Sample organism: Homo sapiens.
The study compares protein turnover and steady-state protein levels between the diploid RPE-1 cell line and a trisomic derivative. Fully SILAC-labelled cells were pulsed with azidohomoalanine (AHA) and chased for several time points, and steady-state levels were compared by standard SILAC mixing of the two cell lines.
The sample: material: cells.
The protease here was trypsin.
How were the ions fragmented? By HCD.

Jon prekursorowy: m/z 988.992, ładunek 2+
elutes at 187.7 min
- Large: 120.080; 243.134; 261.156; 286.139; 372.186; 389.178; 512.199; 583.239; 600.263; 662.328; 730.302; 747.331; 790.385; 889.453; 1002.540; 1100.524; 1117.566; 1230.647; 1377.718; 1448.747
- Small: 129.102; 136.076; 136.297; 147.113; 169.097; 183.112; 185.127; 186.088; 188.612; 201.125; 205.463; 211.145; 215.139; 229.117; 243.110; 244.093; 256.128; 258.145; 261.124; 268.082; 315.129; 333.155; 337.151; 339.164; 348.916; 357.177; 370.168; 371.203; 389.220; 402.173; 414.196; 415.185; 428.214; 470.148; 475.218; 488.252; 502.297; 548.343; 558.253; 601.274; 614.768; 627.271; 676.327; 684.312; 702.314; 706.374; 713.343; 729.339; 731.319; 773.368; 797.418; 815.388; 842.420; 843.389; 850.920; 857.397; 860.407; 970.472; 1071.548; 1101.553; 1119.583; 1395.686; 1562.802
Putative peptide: GDLENAFLN[Deamidated]LVQC[Carbamidomethyl]IQNK - 0.99
Elemental formula: C85H137N23O29S | Monoisotopic mass: 1975.9673 Da | Explained intensity: 76% | Source protein: Annexin A2 (ANXA2, P07355) | Location: 250-266
Matched peaks: [(120.08, "imm. F"), (129.10, "y1-18"), (147.11, "y1"), (186.09, "int(NA)"), (201.13, "int(DL-28)"), (215.14, "int(LE-28)"), (229.12, "int(DL)"), (243.11, "int(QN)"), (243.13, "int(LE)"), (244.09, "int(EN)"), (258.15, "a3"), (261.16, "y2"), (286.14, "b3"), (315.13, "int(ENA)"), (333.16, "int(NAF)"), (339.16, "int(LEN-18)"), (357.18, "int(LEN)"), (371.20, "y3-18"), (372.19, "y3-17"), (415.19, "b4"), (428.21, "int(LENA)"), (502.30, "y4"), (512.20, "b5-17"), (583.24, "b6-17"), (600.26, "b6"), (662.33, "y5"), (730.30, "b7-17"), (747.33, "b7"), (773.37, "y6-17"), (790.39, "y6"), (843.39, "b8-17"), (860.41, "b8"), (889.45, "y7"), (1002.54, "y8"), (1117.57, "y9"), (1230.65, "y10"), (1377.72, "y11"), (1448.75, "y12"), (1562.80, "y13")]